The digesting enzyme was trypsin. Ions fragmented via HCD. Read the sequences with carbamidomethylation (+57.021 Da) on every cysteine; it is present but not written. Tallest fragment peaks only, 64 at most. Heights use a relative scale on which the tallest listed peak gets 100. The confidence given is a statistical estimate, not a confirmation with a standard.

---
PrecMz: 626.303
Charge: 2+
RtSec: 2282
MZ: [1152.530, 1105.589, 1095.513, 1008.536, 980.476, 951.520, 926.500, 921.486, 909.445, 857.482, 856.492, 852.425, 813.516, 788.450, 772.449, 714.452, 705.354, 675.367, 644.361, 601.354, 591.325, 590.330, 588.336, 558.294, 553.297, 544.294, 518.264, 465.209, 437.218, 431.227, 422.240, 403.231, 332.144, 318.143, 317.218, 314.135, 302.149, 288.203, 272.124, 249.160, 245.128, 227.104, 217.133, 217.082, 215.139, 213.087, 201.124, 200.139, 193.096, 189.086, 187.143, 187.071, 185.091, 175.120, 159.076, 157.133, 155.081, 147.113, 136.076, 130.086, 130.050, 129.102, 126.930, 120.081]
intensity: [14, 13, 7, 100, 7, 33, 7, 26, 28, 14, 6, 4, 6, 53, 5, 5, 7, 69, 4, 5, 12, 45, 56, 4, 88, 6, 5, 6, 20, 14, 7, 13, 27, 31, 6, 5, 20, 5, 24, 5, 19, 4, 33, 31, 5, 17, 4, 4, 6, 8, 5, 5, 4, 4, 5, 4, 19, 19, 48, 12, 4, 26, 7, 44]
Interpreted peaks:
120.081  imm F
129.102  a2
130.086  y1-NH3
147.113  y1
200.139  y2-H2O
201.124  y2-NH3
272.124  b3
422.240  y4
590.330  y6
705.354  y7
852.425  y8
909.445  y9
980.476  y10
1095.513  y11
1152.530  y12
Candidates, best first:
#1 VGDAGFDPAGFAK: 99%
Modifications: none
Theoretical neutral mass: 1250.5932 Da
Share of listed intensity explained: 22%
Cleavages seen: 9 of 12
Observed mass: 1250.591 Da
Peptide ends: one end was not made by the enzyme
Order not fixed by the main ion series: P8-A9, G10-A12